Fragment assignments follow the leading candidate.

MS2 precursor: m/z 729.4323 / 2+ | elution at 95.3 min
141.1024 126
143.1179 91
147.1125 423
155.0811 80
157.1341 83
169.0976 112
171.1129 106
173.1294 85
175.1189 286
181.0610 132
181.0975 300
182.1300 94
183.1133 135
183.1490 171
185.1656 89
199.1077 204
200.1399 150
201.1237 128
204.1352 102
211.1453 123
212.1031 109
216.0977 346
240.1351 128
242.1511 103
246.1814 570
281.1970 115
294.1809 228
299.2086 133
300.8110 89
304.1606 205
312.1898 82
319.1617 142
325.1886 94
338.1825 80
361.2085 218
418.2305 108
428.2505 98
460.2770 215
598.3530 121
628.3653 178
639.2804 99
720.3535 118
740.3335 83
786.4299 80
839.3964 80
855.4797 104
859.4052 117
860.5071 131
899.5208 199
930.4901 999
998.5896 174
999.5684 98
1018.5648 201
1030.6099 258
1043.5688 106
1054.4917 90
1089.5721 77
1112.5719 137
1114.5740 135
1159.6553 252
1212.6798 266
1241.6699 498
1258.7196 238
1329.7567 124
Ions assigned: y1 = 147.1125 | y2 = 246.1814 | y3 = 361.2085 | y4 = 460.2770 | y8 = 860.5071 | y10 = 1030.6099 | y11 = 1159.6553 | y12 = 1258.7196 | y13 = 1329.7567 | b2 = 200.1399 | b3 = 299.2086 | b4 = 428.2505 | b6 = 598.3530 | b8 = 786.4299 | b9 = 899.5208 | b10 = 998.5896 | b12 = 1212.6798 | b2-H2O = 182.1300 | b2-NH3 = 183.1133 | b3-H2O = 281.1970
Shortlist:
1. KAVEGLSTLVVDVK: 0.99
Modifications: none | Share of listed intensity explained: 36% | Backbone bonds with an ion: 11 of 13 | Species: Rattus norvegicus

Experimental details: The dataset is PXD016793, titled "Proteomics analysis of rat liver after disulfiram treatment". Sample: Rattus norvegicus. Experimental condition: strain: Sprague-Dawley; material: liver; treatment: disulfiram; dose: 100 mg/kg body weight; medium: standard diet; time: 12 weeks. Protease used: trypsin. How were the spectra acquired? On Q Exactive, using HCD.